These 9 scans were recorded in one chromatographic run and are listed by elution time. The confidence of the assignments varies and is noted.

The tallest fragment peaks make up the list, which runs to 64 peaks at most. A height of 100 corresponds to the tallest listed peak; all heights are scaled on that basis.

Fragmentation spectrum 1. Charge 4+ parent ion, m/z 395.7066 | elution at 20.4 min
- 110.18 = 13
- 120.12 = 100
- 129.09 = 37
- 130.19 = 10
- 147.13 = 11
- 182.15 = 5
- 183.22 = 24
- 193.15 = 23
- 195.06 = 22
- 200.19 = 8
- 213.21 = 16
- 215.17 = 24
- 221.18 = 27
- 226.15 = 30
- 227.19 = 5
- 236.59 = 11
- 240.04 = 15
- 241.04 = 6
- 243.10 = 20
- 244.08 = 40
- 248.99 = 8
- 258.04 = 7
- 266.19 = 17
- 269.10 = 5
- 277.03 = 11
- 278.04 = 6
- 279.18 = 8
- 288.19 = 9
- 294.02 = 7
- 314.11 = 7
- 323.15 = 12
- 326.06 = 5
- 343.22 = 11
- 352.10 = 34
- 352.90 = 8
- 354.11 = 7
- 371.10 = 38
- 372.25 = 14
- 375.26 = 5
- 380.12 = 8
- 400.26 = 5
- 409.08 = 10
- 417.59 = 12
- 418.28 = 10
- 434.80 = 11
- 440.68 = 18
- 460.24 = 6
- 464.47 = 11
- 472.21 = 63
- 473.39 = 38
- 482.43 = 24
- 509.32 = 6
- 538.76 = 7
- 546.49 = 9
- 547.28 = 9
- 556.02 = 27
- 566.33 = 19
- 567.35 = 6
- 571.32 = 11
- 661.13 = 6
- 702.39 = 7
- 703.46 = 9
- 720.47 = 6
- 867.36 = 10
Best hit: LEQVFEMHGHKPK
Estimated confidence: 0.99
Modified residues: none; Formula: C71H110N20O19S; Calculated mass: 1578.7977 Da; Bond coverage: 10 of 12; Protein match: Ferritin-like domain-containing protein (BK022_08380, A0A1S1P6T4); Location: 63-75; Neutral mass: 1578.797 Da; Stretches of unproven order: L1-E2, Q3-V4
Matched peaks:
110.18: immonium H
120.12: immonium F
129.09: y1-H2O
147.13: y1
215.17: a2
226.15: y2-H2O
243.10: b2
244.08: y2
343.22: a3 or y6-H2O²⁺
352.10: y6²⁺
371.10: b3 or y9³⁺
372.25: y3
417.59: y7²⁺
482.43: y8²⁺
509.32: y4
556.02: y9²⁺
566.33: y5
567.35: y5+i
703.46: y6

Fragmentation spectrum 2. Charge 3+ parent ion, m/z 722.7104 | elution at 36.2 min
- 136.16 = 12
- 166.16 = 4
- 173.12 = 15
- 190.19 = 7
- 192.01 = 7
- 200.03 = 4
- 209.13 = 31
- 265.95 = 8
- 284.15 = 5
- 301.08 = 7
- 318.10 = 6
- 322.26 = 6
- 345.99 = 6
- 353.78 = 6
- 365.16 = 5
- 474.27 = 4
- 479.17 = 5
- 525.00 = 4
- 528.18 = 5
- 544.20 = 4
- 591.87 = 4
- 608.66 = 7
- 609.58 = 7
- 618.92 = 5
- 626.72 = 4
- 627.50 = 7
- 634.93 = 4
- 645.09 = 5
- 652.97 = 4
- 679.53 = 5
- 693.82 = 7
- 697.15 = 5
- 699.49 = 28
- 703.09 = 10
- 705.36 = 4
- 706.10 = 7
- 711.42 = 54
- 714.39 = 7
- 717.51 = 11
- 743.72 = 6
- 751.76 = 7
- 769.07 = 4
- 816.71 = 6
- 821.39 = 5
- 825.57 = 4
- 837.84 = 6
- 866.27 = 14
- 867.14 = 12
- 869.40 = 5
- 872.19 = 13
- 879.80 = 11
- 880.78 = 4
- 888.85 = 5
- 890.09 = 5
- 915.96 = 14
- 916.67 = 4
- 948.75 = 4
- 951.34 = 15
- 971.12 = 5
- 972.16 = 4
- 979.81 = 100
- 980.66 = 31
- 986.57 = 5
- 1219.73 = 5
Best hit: AHGAVGGRLEPGANSFTAAQVR
Estimated confidence: 0.90
Modified residues: none; Formula: C92H148N32O29; Calculated mass: 2165.1090 Da; Bond coverage: 6 of 21; Neutral mass: 2165.109 Da; Stretches of unproven order: G6-T17, A18-R22
Matched peaks:
209.13: b2
265.95: b3
544.20: y5
699.49: y21³⁺
866.27: y17²⁺
915.96: y18²⁺
951.34: y19²⁺
979.81: y20²⁺

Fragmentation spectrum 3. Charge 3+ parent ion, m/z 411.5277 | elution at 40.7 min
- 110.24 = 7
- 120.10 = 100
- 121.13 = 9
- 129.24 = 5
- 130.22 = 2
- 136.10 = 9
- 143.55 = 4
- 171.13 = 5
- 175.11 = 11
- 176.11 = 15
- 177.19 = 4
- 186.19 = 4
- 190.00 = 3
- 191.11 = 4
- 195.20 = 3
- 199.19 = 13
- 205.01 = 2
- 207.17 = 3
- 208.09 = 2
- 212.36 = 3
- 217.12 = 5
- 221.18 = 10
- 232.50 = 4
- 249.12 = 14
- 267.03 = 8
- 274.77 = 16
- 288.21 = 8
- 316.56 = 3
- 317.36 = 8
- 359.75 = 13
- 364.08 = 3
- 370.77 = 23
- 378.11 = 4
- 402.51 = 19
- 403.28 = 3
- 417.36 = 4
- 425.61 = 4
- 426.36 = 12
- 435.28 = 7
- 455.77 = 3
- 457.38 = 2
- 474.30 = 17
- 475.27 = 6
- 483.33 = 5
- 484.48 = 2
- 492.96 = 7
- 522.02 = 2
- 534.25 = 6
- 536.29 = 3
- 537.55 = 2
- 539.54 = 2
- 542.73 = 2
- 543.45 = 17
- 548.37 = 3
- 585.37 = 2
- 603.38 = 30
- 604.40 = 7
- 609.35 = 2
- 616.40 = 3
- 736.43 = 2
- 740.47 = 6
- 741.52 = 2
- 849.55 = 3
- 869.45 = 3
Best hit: FTDEHEWLR
Estimated confidence: 0.99
Modified residues: none; Formula: C56H77N15O17; Calculated mass: 1231.5622 Da; Bond coverage: 8 of 8; Protein match: Glycine cleavage system H protein (gcvH, A9W103); Location: 4-12; Neutral mass: 1231.561 Da; Stretches of unproven order: none
Matched peaks:
120.10: immonium F
175.11: y1
221.18: a2
249.12: b2
288.21: y2
364.08: b3
370.77: y5²⁺
426.36: y6-H2O²⁺
435.28: y6²⁺
474.30: y3
543.45: y8²⁺
603.38: y4
604.40: y4+i
740.47: y5
741.52: y5+i
869.45: y6

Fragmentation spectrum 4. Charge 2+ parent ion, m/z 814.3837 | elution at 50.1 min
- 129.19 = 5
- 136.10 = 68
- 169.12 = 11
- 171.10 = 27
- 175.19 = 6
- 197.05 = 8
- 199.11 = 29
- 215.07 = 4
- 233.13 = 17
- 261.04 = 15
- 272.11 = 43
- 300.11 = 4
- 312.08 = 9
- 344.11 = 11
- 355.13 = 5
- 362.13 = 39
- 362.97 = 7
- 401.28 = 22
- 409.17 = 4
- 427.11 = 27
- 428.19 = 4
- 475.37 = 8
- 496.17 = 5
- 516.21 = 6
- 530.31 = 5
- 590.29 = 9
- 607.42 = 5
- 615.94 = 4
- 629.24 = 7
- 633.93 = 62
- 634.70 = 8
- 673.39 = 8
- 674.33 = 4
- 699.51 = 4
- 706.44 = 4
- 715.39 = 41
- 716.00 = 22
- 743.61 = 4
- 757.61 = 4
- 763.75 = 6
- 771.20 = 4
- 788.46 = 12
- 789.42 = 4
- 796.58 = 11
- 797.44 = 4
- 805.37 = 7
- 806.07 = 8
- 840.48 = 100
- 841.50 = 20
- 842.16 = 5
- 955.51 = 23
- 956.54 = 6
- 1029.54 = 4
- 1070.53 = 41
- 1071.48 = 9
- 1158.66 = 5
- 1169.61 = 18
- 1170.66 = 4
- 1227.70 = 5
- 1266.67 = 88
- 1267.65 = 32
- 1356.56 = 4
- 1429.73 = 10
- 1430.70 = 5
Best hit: TPYPVDDPNIDEPR
Estimated confidence: 0.99
Modified residues: none; Formula: C71H106N18O26; Calculated mass: 1626.7526 Da; Bond coverage: 12 of 13; Protein match: Uncharacterized protein (KEC54_04410, A0A1P8QK80); Location: 40-53; Neutral mass: 1626.753 Da; Stretches of unproven order: T1-P2
Matched peaks:
136.10: immonium Y
171.10: a2
175.19: y1
199.11: b2
272.11: y2
344.11: b3-H2O
362.13: b3
362.97: b3+i
401.28: y3
516.21: y4
530.31: a5
629.24: y5
633.93: y11²⁺
673.39: b6
674.33: b6+i
706.44: y12-H2O²⁺
715.39: y12²⁺
743.61: y6
788.46: b7
789.42: b7+i
805.37: precursor-H2O²⁺
840.48: y7
841.50: y7+i
955.51: y8
956.54: y8+i
1070.53: y9
1071.48: y9+i
1169.61: y10
1170.66: y10+i
1227.70: b11
1266.67: y11
1267.65: y11+i
1356.56: b12
1429.73: y12
1430.70: y12+i

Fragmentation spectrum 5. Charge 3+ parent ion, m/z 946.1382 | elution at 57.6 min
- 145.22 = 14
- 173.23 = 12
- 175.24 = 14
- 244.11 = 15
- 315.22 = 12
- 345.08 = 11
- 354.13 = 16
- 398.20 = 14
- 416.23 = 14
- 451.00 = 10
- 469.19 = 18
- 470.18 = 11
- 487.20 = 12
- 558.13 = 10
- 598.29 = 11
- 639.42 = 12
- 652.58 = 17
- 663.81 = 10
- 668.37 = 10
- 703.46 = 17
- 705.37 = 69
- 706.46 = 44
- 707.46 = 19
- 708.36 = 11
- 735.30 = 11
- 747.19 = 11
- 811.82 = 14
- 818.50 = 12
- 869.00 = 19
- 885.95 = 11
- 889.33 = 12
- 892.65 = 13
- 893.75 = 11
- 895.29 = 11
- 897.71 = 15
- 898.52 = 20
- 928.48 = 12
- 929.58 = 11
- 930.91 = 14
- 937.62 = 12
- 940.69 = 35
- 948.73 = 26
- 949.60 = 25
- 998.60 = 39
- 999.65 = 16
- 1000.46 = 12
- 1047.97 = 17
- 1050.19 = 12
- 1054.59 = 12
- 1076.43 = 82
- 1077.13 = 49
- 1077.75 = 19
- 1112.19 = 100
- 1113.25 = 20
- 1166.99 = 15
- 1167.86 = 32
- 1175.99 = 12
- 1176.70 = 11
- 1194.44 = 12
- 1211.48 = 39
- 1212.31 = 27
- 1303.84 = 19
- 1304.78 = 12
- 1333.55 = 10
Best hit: TAGDAAQAGVVC(cam)TTETPSLHYPAIIHR
Estimated confidence: 0.90
Modified residues: carbamidomethylation on C12; Formula: C122H194N36O40S; Calculated mass: 2835.3974 Da; Bond coverage: 9 of 26; Neutral mass: 2835.393 Da; Stretches of unproven order: T1-A2, G3-D4, Q7-A8, C12-T16, P17-H26
Matched peaks:
145.22: a2
173.23: b2
175.24: y1
345.08: b4
398.20: b5-H2O
416.23: b5
469.19: b6-H2O
487.20: b6
598.29: b7-NH3
652.58: b14²⁺ or y11²⁺
668.37: b8-H2O
948.73: y16²⁺
1047.97: y18²⁺
1076.43: y19²⁺
1175.99: y21²⁺
1211.48: y22²⁺
1303.84: y11
1304.78: y11+i

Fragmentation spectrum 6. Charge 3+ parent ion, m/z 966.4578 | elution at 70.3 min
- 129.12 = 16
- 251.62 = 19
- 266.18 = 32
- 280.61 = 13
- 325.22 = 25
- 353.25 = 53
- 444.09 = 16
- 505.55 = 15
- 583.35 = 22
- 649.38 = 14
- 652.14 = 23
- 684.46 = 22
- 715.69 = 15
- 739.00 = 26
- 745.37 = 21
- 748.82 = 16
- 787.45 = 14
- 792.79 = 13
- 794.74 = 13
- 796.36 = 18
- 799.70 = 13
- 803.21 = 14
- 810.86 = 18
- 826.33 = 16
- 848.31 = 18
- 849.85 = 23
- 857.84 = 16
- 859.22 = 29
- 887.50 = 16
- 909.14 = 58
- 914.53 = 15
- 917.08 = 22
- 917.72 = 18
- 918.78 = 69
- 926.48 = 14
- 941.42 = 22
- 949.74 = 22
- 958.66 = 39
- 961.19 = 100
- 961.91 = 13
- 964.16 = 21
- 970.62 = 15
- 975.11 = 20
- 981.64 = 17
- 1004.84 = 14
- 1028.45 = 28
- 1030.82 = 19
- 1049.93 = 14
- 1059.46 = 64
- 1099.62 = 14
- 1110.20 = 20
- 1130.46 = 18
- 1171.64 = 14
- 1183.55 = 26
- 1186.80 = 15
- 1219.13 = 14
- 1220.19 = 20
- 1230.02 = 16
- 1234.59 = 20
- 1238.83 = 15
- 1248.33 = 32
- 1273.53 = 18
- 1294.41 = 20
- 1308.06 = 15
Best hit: (pyro)-QQLADELHYTGDKNDSASMNIWLHK
Estimated confidence: 0.90
Modified residues: cyclisation to pyroglutamate on the N-terminus; Formula: C126H189N35O42S; Calculated mass: 2896.3450 Da; Bond coverage: 9 of 24; Neutral mass: 2896.352 Da; Stretches of unproven order: Q1-L3, A4-L7, H8-Y9, T10-D15, M19-I21, W22-L23, H24-K25
Matched peaks:
129.12: y1-H2O
266.18: y2-H2O
325.22: a3
353.25: b3
583.35: y4
909.14: y16²⁺
926.48: b17-H2O²⁺
941.42: y7
1028.45: y8
1059.46: y18²⁺
1099.62: y9
1186.80: y10
1273.53: y22²⁺
1308.06: b23²⁺

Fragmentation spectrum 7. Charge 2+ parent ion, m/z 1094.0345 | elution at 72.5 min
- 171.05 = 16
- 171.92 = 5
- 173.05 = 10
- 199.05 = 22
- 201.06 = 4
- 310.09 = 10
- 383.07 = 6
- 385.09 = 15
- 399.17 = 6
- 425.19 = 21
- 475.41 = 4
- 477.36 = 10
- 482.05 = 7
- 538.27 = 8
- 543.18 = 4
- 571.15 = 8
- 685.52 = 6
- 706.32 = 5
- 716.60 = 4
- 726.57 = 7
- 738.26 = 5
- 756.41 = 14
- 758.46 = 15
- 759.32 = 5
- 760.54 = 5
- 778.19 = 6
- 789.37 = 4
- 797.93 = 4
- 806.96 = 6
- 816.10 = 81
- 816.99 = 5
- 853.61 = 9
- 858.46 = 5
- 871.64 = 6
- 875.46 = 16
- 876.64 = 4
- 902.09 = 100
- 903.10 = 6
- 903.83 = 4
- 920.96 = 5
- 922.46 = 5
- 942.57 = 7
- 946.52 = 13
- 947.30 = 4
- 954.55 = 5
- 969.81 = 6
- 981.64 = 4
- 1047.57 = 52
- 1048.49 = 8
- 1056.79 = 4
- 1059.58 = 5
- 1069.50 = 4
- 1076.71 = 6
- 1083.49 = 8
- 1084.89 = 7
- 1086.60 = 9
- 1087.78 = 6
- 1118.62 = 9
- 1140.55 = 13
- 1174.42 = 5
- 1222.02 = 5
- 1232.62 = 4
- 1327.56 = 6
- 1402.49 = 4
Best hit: VVADPPDDLFAPPGPKPADDPG
Estimated confidence: 0.90
Modified residues: none; Formula: C99H147N23O33; Calculated mass: 2186.0532 Da; Bond coverage: 8 of 21; Protein match: Ribosome maturation factor RimM (rimM, A9W0G2); Location: 202-223; Neutral mass: 2186.054 Da; Stretches of unproven order: A3-D4, P6-L9, P12-K16, P17-D20, P21-G22
Matched peaks:
171.05: a2
173.05: y2
199.05: b2
385.09: b4
482.05: b5
571.15: y6
853.61: y17²⁺ or y9
902.09: y18²⁺
922.46: b9
1047.57: y11
1048.49: y11+i
1069.50: b10
1118.62: y12
1140.55: b11

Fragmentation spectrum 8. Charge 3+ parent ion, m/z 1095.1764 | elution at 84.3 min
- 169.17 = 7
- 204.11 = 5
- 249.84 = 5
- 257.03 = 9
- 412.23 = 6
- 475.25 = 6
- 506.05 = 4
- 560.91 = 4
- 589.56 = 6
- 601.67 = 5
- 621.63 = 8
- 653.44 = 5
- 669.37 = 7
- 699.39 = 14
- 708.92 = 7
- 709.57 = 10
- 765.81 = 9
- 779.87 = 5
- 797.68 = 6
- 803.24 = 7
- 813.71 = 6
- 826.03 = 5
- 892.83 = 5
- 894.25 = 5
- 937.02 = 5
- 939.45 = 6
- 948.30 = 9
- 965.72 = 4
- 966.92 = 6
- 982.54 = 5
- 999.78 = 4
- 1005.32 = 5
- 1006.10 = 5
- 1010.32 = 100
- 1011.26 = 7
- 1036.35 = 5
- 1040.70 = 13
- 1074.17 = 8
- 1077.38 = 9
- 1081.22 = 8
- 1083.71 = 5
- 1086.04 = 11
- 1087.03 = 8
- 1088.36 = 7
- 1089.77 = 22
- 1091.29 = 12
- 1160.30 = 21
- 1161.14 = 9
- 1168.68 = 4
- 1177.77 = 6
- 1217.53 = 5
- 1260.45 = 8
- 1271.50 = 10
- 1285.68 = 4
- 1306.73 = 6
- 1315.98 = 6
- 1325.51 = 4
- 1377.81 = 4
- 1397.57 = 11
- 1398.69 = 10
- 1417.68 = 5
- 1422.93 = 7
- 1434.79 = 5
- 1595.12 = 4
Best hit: AGQPPWQSLPWQGEAGPVPDDGDKHGPEISM
Estimated confidence: 0.60
Neutral mass: 3282.507 Da
Matched peaks:
257.03: b3
699.39: y13²⁺
797.68: y15²⁺
826.03: y16²⁺
948.30: b9-NH3
1160.30: y22²⁺
1397.57: y13
1398.69: y13+i

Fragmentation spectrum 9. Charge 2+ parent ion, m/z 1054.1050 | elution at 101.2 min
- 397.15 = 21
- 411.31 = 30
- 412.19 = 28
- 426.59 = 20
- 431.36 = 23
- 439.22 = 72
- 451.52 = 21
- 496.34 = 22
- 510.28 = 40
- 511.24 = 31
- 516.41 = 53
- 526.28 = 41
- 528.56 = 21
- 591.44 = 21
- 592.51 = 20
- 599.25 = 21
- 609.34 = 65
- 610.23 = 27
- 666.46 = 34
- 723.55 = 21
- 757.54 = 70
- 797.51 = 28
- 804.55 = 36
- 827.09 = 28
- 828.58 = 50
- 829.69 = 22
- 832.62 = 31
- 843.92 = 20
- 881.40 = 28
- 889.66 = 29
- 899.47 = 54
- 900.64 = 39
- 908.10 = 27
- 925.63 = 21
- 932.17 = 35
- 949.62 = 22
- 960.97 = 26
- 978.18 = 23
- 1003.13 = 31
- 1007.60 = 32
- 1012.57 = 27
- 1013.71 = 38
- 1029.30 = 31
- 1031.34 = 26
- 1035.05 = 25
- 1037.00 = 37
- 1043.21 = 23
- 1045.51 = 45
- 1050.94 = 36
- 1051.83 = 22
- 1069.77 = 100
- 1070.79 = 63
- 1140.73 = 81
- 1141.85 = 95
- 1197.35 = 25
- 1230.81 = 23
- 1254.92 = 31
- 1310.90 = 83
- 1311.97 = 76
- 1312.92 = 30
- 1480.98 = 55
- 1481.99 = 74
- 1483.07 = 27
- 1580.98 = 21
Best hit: GIGTGAAVGLGIAGLAAGAIAAGAAR
Estimated confidence: 0.90
Modified residues: none; Formula: C91H159N29O28; Calculated mass: 2106.1909 Da; Bond coverage: 10 of 25; Protein match: Transmembrane protein (BK022_02320, A0A1S1P9T5); Location: 55-80; Neutral mass: 2106.195 Da; Stretches of unproven order: G1-A7, G9-L10, G11-I12, G18-I20, A21-R26
Matched peaks:
510.28: b7-H2O
516.41: y6
528.56: b7
609.34: b8-H2O
610.23: b8-H2O+i
666.46: b9-H2O
757.54: y9
797.51: b10
828.58: y10
829.69: y10+i
899.47: y11
900.64: y11+i
949.62: b12-H2O
1012.57: y12
1045.51: precursor-H2O²⁺
1069.77: y13
1070.79: y13+i
1140.73: y14
1310.90: y16
1311.97: y16+i
1480.98: y18

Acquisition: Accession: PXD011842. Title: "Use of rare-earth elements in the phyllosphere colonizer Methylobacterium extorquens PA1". The sample under study is from Methylorubrum extorquens PA1. Cleaved with trypsin. The spectra come from Orbitrap Fusion, and fragmentation was by HCD. Fragment tolerance: 0.5 m/z.